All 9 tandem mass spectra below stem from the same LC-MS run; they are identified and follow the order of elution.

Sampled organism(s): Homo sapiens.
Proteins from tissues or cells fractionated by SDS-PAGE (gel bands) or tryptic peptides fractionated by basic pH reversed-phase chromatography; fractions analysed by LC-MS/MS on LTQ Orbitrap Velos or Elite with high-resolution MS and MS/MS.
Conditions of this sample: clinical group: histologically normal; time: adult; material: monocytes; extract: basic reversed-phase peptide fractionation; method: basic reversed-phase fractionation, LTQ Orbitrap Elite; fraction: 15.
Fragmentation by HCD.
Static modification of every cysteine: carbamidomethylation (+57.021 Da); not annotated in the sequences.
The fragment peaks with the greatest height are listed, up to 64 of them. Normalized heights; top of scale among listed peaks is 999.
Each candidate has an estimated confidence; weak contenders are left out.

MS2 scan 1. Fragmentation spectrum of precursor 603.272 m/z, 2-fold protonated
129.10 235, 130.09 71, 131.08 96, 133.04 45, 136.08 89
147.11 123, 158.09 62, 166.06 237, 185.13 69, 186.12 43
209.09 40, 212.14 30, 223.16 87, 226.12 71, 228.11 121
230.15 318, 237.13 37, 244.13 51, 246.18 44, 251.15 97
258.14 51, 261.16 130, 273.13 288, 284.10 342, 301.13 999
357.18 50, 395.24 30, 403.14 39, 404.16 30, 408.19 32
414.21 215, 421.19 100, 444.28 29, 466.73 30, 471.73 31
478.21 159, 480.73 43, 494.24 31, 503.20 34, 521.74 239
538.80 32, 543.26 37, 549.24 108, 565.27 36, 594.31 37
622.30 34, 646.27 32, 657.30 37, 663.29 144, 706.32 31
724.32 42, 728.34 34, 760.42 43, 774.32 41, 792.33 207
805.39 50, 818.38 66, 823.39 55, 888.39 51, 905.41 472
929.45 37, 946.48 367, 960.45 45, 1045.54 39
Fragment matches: [(301.13, "b2"), (905.41, "y8"), (273.13, "a2"), (521.74, "y9^2+"), (129.10, "y1-H2O"), (414.21, "b3"), (792.33, "y7"), (478.21, "y4"), (663.29, "y6"), (261.16, "y2"), (147.11, "y1"), (549.24, "y5"), (421.19, "y3"), (251.15, "int HL"), (136.08, "immonium Y"), (223.16, "int HL-CO"), (130.09, "y1-NH3"), (244.13, "y2-NH3"), (888.39, "y8-NH3"), (357.18, "int LEN"), (133.04, "immonium C(cam)"), (774.32, "y7-H2O"), (403.14, "int NAGC"), (543.26, "b4"), (657.30, "b5"), (728.34, "b6"), (646.27, "y6-NH3"), (494.24, "int HLEN"), (404.16, "y3-NH3")]
First choice: YHLENAGCNK
Confidence in the match: very high

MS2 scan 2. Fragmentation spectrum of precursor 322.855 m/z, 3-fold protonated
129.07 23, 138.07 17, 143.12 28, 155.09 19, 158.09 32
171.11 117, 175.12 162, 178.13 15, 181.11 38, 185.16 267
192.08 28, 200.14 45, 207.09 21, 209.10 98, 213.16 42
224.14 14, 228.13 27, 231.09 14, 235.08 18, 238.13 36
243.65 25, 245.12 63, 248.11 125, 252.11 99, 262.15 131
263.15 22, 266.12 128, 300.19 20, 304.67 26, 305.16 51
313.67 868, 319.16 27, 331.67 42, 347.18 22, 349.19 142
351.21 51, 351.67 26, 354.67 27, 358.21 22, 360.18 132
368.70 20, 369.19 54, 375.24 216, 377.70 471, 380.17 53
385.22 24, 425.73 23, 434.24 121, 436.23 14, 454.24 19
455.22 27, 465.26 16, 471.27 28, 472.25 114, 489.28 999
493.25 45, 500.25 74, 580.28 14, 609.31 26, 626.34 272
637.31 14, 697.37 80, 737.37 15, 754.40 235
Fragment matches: [(489.28, "y4"), (313.67, "y5^2+"), (377.70, "y7^2+"), (626.34, "y5"), (185.16, "a2"), (754.40, "y7"), (375.24, "y3"), (175.12, "y1"), (349.19, "y6^2+"), (262.15, "y2"), (266.12, "int GAH"), (434.24, "y8^2+"), (171.11, "int LG"), (472.25, "y4-NH3"), (252.11, "int HN"), (209.10, "int AH"), (697.37, "y6"), (245.12, "y2-NH3"), (369.19, "y7-NH3^2+"), (380.17, "int GAHN"), (305.16, "y5-NH3^2+"), (200.14, "int NL-CO"), (213.16, "b2"), (181.11, "int AH-CO"), (158.09, "y1-NH3"), (143.12, "int LG-CO"), (471.27, "y4-H2O"), (228.13, "int NL"), (304.67, "y5-H2O^2+"), (609.31, "y5-NH3"), (129.07, "int GA"), (425.73, "y8-NH3^2+"), (358.21, "y3-NH3"), (368.70, "y7-H2O^2+"), (737.37, "y7-NH3"), (436.23, "int AHNL")]
First choice: VLGAHNLSR
Confidence in the match: very high

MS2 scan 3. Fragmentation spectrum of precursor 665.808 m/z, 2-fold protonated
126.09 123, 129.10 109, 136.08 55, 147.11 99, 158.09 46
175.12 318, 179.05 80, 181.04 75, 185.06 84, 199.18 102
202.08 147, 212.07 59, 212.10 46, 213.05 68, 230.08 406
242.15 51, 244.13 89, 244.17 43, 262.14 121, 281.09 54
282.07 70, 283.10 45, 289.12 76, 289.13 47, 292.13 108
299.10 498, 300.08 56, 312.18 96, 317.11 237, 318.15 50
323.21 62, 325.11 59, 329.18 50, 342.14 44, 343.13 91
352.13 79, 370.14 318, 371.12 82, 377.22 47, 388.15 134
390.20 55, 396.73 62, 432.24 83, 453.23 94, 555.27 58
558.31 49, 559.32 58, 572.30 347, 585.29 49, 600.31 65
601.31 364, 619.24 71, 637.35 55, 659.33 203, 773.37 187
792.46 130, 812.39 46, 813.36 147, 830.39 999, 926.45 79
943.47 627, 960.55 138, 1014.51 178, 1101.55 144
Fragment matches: [(830.39, "y7"), (943.47, "y8"), (299.10, "b3-H2O"), (230.08, "b2"), (572.30, "y4"), (175.12, "y1"), (370.14, "b4-H2O"), (317.11, "b3"), (659.33, "y5"), (773.37, "y6"), (1014.51, "y9"), (202.08, "a2"), (813.36, "y7-NH3"), (1101.55, "y10"), (388.15, "b4"), (312.18, "y2"), (371.12, "b4-NH3"), (926.45, "y8-NH3"), (289.12, "a3"), (213.05, "b2-NH3"), (212.07, "b2-H2O"), (555.27, "y4-NH3"), (300.08, "b3-NH3"), (136.08, "immonium Y"), (242.15, "int ALG"), (329.18, "int SALG"), (158.09, "y1-NH3"), (812.39, "y7-H2O")]
First choice: DNSALGNSPYHR
Confidence in the match: very high

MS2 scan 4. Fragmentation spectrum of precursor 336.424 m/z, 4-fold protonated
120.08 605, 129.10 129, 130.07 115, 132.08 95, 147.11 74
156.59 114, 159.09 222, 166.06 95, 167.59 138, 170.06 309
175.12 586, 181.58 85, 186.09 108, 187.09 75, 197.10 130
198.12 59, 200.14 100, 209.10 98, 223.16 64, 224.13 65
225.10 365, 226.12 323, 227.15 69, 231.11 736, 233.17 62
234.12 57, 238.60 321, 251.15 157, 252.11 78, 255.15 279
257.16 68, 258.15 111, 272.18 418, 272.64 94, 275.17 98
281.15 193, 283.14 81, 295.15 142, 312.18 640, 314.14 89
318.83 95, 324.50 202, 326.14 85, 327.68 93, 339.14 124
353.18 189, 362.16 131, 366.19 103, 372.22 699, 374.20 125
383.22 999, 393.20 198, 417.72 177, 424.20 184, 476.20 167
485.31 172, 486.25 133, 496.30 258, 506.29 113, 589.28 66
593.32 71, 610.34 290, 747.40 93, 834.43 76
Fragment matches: [(383.22, "y3"), (231.11, "a2"), (312.18, "y2"), (120.08, "immonium F"), (175.12, "y1"), (225.10, "int HS"), (610.34, "y5"), (496.30, "y4"), (324.50, "y8^3+"), (424.20, "b7^2+"), (417.72, "y7^2+"), (476.20, "int HSHN"), (251.15, "int LH"), (486.25, "y8^2+"), (362.16, "int HSH"), (197.10, "int HS-CO"), (374.20, "y6^2+"), (339.14, "int SHN"), (156.59, "y2^2+"), (366.19, "y3-NH3"), (209.10, "int AH"), (747.40, "y6"), (252.11, "int HN"), (834.43, "y7"), (593.32, "y5-NH3"), (223.16, "int LH-CO")]
First choice: [-17.0265]-QFLHSHNIAHR
Confidence in the match: very high

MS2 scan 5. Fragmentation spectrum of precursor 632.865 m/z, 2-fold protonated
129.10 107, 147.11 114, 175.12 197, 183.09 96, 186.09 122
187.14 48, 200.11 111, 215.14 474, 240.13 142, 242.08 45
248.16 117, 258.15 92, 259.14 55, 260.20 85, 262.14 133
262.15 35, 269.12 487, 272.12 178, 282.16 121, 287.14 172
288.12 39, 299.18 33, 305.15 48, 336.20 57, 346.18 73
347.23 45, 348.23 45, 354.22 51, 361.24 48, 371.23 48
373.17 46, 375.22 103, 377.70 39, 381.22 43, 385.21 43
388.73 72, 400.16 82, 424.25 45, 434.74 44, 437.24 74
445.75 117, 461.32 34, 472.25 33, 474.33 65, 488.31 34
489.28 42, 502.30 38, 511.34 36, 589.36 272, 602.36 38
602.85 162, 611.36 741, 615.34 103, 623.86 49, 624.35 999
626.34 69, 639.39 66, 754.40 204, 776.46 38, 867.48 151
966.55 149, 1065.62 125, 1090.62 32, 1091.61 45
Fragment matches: [(624.35, "prec-NH3^2+"), (754.40, "y7"), (175.12, "y1"), (867.48, "y8"), (966.55, "y9"), (1065.62, "y10"), (282.16, "b2-NH3"), (445.75, "b8^2+"), (200.11, "b1"), (437.24, "b8-NH3^2+"), (388.73, "b7^2+"), (626.34, "y5"), (639.39, "b6"), (623.86, "prec-H2O^2+"), (381.22, "b3-NH3"), (489.28, "y4"), (377.70, "y7^2+"), (502.30, "b9^2+"), (776.46, "b7"), (511.34, "b4"), (262.15, "y2"), (299.18, "b2"), (472.25, "y4-NH3")]
First choice: [+43.0058]-RVVLGAHNLSR
Confidence in the match: very high

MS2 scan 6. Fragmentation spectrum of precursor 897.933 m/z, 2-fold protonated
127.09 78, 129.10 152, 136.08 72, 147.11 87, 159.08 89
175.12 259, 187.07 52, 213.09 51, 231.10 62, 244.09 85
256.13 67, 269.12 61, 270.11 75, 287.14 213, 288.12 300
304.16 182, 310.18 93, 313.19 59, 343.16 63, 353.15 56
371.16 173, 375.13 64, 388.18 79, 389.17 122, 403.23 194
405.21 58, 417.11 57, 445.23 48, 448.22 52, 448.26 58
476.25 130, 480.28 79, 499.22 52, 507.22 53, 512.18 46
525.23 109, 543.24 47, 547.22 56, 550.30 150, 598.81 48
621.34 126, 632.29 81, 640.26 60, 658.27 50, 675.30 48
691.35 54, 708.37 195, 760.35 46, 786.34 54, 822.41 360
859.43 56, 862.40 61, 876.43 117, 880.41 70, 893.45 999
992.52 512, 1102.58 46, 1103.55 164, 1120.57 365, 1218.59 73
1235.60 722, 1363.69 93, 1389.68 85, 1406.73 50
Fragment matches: [(893.45, "y8"), (1235.60, "y11"), (992.52, "y9"), (1120.57, "y10"), (822.41, "y7"), (288.12, "b3"), (175.12, "y1"), (287.14, "y2-NH3"), (708.37, "y6"), (403.23, "y3"), (304.16, "y2"), (371.16, "b4-H2O"), (1103.55, "y10-NH3"), (550.30, "y4"), (621.34, "y5"), (389.17, "b4"), (876.43, "y8-NH3"), (159.08, "b2"), (1389.68, "y12-NH3"), (244.09, "int DQ"), (388.18, "int TK[+43.0058]D"), (270.11, "b3-H2O"), (343.16, "int DQV"), (231.10, "int ET"), (405.21, "int SAFV"), (187.07, "int GE"), (213.09, "int ET-H2O"), (658.27, "b6-NH3"), (675.30, "b6"), (543.24, "b5-NH3")]
First choice: TGETK[+43.0058]DQVANSAFVER
Confidence in the match: very high

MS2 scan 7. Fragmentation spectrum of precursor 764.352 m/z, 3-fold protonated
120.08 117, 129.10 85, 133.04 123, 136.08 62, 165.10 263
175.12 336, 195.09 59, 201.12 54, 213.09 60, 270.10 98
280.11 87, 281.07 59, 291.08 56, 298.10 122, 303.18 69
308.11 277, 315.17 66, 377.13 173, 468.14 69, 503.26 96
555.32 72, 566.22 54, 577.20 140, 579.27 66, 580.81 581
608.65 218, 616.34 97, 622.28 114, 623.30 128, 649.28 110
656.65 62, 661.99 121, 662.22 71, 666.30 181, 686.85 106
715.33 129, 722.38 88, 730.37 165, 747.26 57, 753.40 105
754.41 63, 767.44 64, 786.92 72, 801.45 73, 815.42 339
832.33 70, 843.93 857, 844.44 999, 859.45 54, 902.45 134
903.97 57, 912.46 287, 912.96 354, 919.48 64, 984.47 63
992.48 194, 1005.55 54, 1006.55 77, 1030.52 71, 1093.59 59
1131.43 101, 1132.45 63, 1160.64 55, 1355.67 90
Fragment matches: [(844.44, "y15^2+ isotope"), (843.93, "y15^2+"), (580.81, "y9^2+"), (912.96, "y16^2+ isotope"), (815.42, "y14^2+"), (175.12, "y1"), (912.46, "y16^2+"), (308.11, "b2"), (608.65, "y16^3+"), (992.48, "y17^2+"), (730.37, "y12^2+"), (902.45, "y7-NH3"), (715.33, "y18^3+"), (133.04, "immonium C(cam)"), (298.10, "int CH"), (661.99, "y17^3+"), (120.08, "immonium F"), (686.85, "y11^2+"), (1131.43, "b10"), (270.10, "int CH-CO"), (1355.67, "y11-NH3"), (280.11, "a2"), (786.92, "y13^2+"), (662.22, "b5"), (1030.52, "y8-NH3"), (832.33, "b7"), (468.14, "b3"), (315.17, "int GGLS"), (919.48, "y7"), (213.09, "int PD"), (195.09, "int HG"), (1160.64, "y9"), (566.22, "b10^2+"), (201.12, "int LS")]
First choice: FCCHGGLSPDLQSMEQIRR
Confidence in the match: very high

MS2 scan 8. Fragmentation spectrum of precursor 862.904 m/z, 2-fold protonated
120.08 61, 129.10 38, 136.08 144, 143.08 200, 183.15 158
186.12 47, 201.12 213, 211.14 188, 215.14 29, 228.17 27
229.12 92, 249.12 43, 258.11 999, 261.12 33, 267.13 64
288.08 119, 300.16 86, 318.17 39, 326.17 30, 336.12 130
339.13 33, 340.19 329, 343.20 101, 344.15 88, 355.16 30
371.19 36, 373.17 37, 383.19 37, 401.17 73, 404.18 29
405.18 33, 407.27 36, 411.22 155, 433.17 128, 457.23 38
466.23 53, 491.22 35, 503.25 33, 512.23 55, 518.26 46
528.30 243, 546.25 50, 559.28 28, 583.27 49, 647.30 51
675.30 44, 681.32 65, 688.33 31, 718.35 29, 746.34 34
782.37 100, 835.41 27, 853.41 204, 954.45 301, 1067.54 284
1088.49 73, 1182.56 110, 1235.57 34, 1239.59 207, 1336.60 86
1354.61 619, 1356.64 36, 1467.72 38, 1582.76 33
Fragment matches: [(258.11, "b3"), (1354.61, "y12"), (954.45, "y8"), (1067.54, "y9"), (201.12, "int DL-CO"), (1239.59, "y11"), (853.41, "y7"), (143.08, "b2"), (288.08, "int N[+0.9840]GD"), (1182.56, "y10"), (343.20, "a4"), (782.37, "y6"), (229.12, "int DL"), (344.15, "int DLN[+0.9840]"), (1336.60, "y12-H2O"), (300.16, "int ADL"), (401.17, "int DLN[+0.9840]G"), (681.32, "y5"), (267.13, "y2"), (120.08, "immonium F"), (583.27, "y10-NH3^2+"), (249.12, "y2-H2O"), (371.19, "b4"), (215.14, "int LT")]
First choice: AADLN[+0.9840]GDLTATREEFT
Confidence in the match: very high

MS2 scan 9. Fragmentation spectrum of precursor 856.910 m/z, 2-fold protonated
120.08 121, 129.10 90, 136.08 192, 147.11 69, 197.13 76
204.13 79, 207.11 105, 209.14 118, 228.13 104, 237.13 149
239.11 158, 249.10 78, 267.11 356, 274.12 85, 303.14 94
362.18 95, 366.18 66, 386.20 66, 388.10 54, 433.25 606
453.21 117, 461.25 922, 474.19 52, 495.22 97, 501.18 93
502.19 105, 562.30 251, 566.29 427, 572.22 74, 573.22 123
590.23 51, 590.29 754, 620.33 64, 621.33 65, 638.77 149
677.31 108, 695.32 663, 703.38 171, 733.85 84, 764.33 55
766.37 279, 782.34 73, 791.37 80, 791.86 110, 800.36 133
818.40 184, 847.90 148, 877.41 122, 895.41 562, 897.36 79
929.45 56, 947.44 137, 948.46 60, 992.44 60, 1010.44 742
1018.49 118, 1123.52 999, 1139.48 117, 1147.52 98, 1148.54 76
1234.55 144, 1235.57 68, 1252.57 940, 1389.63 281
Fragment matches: [(1123.52, "y9"), (1252.57, "y10"), (461.25, "b4"), (590.29, "b5"), (1010.44, "y8"), (695.32, "y11^2+"), (433.25, "a4"), (895.41, "y7"), (566.29, "y4"), (267.11, "int HE"), (1389.63, "y11"), (766.37, "y6"), (562.30, "a5"), (136.08, "immonium Y"), (818.40, "b7"), (703.38, "b6"), (239.11, "int HE-CO"), (237.13, "int VH"), (847.90, "prec-H2O^2+"), (1234.55, "y10-H2O"), (947.44, "b8"), (877.41, "y7-H2O"), (209.14, "int VH-CO"), (1018.49, "b9"), (791.86, "b13^2+ isotope"), (207.11, "b2-H2O"), (1147.52, "b10"), (495.22, "int HELD"), (733.85, "b12^2+"), (791.37, "b13^2+"), (249.10, "int HE-H2O"), (197.13, "a2"), (366.18, "int VHE"), (386.20, "y3-NH3"), (992.44, "y8-H2O")]
First choice: [-17.0265]-QLVHELDEAEYRDI
Confidence in the match: very high